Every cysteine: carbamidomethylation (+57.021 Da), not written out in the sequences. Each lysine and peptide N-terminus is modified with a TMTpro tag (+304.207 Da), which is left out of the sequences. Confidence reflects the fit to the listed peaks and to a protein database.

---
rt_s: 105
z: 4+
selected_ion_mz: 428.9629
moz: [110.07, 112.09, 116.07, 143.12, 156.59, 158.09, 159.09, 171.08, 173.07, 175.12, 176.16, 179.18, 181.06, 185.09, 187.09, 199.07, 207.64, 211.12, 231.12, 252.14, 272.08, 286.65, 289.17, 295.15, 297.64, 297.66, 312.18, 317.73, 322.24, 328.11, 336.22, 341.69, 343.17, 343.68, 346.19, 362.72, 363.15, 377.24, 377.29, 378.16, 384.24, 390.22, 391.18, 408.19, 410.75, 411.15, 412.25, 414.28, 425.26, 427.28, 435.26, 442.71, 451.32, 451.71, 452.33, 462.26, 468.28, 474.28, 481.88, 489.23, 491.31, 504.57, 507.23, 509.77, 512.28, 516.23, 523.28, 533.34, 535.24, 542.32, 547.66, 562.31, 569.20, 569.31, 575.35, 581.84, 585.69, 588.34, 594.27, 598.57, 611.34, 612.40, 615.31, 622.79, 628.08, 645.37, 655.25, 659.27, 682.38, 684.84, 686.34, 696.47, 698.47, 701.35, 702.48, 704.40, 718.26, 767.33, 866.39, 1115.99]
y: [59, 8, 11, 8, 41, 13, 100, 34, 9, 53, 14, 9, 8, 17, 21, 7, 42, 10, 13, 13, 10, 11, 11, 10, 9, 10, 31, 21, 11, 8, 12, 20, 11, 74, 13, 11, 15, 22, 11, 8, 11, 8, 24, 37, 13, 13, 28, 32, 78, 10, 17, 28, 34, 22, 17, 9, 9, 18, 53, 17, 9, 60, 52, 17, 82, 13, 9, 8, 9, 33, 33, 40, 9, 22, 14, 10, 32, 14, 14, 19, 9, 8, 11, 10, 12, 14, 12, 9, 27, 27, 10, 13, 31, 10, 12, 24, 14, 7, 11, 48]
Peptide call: HEDESEAWLHR
Est. probability: 99%
Elemental formula: C68[13C]7H110N20[15N]2O24; Theoretical neutral mass: 1711.8239 Da; Mass error: -0.8 ppm; Bonds covered: 8 of 10; Source protein: A-type potassium channel modulatory protein DPP6 (DPP6, P42658); Protein's organism: Homo sapiens; Measured neutral mass: 1711.822 Da; Order not shown by the fragments: H1-D3
Peaks accounted for:
- 110.07: immonium H
- 112.09: immonium R-NH3
- 156.59: y2^2+
- 158.09: y1-NH3
- 159.09: immonium W
- 175.12: y1
- 295.15: y2-NH3
- 297.66: y4-NH3^2+
- 312.18: y2
- 341.69: y5^2+
- 343.17: y8^3+
- 343.68: b3^2+
- 408.19: b4^2+
- 414.28: a1
- 425.26: y3
- 442.71: b5-H2O^2+
- 451.71: b5^2+
- 507.23: b6-H2O^2+
- 516.23: b6^2+
- 611.34: y4
- 682.38: y5
- 686.34: b3
- 701.35: b9^2+

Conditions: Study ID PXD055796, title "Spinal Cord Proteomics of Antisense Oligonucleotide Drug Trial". The sample was prepared from Homo sapiens. Proteins were cut into peptides with trypsin. Fragmentation by HCD; spectra measured on Orbitrap Astral.